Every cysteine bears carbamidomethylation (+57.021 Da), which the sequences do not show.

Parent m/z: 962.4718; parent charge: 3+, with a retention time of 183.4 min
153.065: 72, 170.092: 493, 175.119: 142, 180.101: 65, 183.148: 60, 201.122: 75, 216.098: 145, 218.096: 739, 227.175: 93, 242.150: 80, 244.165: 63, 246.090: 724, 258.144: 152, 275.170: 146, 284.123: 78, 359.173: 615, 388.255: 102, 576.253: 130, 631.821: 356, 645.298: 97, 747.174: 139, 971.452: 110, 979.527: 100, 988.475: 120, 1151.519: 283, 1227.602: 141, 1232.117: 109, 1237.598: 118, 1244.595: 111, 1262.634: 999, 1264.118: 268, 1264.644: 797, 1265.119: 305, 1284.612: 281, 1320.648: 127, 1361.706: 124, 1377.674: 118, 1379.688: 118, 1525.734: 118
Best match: NMISGAAQADVALLM(+15.99)VPADGNFTTAIQK, carrying a sodium ion in place of a proton (+21.982 Da) at an undetermined site
How sure: low
Identified fragments: 201.122 int IS, 216.098 int SGA, 218.096 a(2), 227.175 int LL, 242.150 int IQ, 246.090 b(2), 258.144 y(2)-NH3, 275.170 y(2), 284.123 int PAD, 359.173 b(3), 388.255 y(3), 631.821 y(12)²⁺, 645.298 b(7), 979.527 y(9), 1151.519 b(12), 1232.117 y(25)-CH4SO²⁺, 1262.634 y(12), 1264.118 y(25)²⁺, 1320.648 y(26)²⁺, 1361.706 y(13), 1377.674 b(14)

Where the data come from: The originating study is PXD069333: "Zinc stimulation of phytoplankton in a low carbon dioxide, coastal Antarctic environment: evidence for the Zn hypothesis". Shipboard incubation experiments with natural coastal Antarctic phytoplankton communities tested whether zinc, iron and vitamin B12 limit growth. Seawater was amended with iron, zinc, B12, combinations, or the iron chelator desferrioxamine B, and the biomass was analysed by metaproteomics to detect zinc and iron stress proteins. The proteins were cleaved with trypsin. Acquisition instrument: Orbitrap Fusion.